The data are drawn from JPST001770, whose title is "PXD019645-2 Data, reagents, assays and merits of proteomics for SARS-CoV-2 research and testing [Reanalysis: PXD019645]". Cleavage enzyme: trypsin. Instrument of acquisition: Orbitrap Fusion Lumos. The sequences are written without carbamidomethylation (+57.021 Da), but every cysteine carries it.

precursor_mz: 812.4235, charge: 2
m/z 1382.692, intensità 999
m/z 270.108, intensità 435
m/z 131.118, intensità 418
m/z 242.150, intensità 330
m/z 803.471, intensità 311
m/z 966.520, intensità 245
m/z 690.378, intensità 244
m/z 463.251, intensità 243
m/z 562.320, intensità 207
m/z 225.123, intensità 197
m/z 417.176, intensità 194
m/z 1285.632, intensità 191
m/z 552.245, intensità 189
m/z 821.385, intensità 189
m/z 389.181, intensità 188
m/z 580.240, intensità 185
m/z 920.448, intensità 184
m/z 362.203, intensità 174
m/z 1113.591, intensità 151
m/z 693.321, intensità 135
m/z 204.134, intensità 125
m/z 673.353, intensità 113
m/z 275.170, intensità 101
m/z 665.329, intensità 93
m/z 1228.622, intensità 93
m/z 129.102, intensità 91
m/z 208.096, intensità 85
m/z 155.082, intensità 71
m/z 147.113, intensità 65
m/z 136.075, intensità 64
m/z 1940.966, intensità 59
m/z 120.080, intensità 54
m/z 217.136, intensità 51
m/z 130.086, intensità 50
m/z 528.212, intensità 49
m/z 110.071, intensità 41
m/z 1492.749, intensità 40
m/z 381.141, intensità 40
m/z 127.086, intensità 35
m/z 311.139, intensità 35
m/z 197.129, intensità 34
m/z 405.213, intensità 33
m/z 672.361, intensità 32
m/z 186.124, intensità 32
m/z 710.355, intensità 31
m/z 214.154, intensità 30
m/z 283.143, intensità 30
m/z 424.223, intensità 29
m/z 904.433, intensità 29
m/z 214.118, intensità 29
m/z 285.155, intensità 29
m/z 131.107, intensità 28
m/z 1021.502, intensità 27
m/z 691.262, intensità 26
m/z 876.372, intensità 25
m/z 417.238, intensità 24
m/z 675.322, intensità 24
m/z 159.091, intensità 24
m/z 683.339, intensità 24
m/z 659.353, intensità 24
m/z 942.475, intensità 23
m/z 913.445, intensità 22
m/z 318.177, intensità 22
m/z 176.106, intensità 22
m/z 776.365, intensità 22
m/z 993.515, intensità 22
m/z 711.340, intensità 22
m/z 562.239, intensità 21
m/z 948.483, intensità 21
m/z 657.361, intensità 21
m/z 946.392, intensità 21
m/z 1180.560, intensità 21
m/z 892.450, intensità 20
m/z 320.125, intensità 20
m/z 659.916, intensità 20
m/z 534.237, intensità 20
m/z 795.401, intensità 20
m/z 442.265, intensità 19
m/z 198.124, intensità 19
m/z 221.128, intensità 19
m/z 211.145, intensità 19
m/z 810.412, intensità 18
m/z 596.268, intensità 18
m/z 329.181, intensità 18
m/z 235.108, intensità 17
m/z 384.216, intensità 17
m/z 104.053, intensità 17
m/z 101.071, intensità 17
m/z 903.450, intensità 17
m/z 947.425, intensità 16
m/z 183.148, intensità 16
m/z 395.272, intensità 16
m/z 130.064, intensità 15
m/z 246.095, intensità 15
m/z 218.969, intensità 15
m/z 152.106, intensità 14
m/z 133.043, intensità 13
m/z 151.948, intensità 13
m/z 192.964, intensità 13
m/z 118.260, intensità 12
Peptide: LQPGDFYLQVTSAGK
Est. probability: 99%
Mods: none | Precursor mass error: +1.2 ppm | Bonds covered: 13 of 14 | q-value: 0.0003 | Order not fixed by the main ion series: L1-Q2
Fragment ions: 101.071 imm Q, 120.080 imm F, 127.086 internal PG-CO, 129.102 y1-H2O, 130.086 y1-NH3, 136.075 imm Y, 147.113 y1, 155.082 internal PG, 186.124 y2-H2O, 204.134 y2, 214.154 a2, 225.123 b2-NH3, 242.150 b2, 270.108 internal PGD, 275.170 y3, 283.143 internal FY-CO, 311.139 internal FY, 320.125 internal GDF, 329.181 internal QVT, 362.203 y4, 405.213 internal YLQ, 417.176 internal PGDF, 424.223 internal FYL, 442.265 internal LQVT, 463.251 y5, 562.320 y6, 580.240 internal PGDFY, 672.361 y7-H2O, 673.353 y7-NH3, 683.339 y13-NH3^2+, 690.378 y7, 693.321 internal PGDFYL, 803.471 y8, 821.385 b7, 966.520 y9, 1113.591 y10, 1228.622 y11, 1285.632 y12, 1382.692 y13, 1492.749 y14-H2O